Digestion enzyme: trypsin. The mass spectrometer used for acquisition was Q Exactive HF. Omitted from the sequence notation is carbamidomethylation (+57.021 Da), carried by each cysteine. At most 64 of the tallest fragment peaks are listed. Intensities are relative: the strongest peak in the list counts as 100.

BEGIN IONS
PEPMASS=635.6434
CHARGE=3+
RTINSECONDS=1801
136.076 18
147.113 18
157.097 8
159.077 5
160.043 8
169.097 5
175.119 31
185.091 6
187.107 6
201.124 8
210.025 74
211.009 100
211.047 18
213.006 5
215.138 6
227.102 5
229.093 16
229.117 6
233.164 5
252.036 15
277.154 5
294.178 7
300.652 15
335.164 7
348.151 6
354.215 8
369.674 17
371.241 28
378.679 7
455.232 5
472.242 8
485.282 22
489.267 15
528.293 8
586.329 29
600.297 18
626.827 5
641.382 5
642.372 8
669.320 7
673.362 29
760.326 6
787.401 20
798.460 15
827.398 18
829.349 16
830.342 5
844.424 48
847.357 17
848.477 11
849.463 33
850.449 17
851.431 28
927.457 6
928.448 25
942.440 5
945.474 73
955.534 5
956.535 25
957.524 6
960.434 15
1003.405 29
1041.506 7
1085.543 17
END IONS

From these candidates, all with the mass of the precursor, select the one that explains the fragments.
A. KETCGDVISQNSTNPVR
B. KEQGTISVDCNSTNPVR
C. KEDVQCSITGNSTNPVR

Answer: C, KEDVQCSITGNSTNPVR. Matching b and y ions: 6 for A, 6 for B and 14 for C.

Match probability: 99%
Explained peaks:
- 945.474: y9
- 844.424: y8
- 175.119: y1
- 673.362: y6
- 586.329: y5
- 371.241: y3
- 928.448: y9-17
- 485.282: y4
- 787.401: y7
- 600.297: b5
- 827.398: y8-17
- 847.357: b7
- 829.349: b7-18
- 960.434: b8
- 300.652: b5(2+)
- 354.215: y3-17
- 472.242: b4
- 201.124: SI internal
- 927.457: y9-18
- 215.138: IT internal
- 760.326: b6
- 830.342: b7-17
- 942.440: b8-18
- 159.077: TG internal